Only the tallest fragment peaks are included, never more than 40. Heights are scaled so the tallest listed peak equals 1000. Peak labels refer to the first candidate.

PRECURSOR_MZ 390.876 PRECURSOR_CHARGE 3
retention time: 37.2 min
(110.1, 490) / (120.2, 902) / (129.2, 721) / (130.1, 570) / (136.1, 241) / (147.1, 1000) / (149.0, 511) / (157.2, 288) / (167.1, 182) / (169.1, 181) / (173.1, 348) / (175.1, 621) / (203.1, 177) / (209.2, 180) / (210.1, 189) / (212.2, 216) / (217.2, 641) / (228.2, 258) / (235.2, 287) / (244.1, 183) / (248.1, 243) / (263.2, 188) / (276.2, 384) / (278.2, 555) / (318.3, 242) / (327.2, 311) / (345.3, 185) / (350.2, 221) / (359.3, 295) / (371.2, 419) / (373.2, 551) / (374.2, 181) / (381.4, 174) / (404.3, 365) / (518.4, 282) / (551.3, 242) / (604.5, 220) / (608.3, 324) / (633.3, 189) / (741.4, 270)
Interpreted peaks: 147.1 is y1 +K, 248.1 is y2 +T, 604.5 is y5 +NEL, 741.4 is y6 +H, 371.2 is y6²⁺, 359.3 is b4, 129.2 is y1-H2O, 173.1 is a2, 110.1 is imm(H)
Peptide: ISSAAHNELTK (confidence 0.99)
PTMs: none; Calculated mass: 1169.6041 Da; Share of listed intensity explained: 29%; Cleavages seen: 5 of 10; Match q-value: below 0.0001; Precursor neutral mass: 1169.606 Da; Residues the ladder does not order: I1-A4, N7-L9

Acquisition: The sample material stems from Salmonella phage SPN3US. Sample conditions: material: cells; medium: M9CA medium with glucose. Proteins were proteolysed with trypsin. Data were collected on Orbitrap Fusion Lumos. Expect fragment mass errors of up to 0.5 m/z.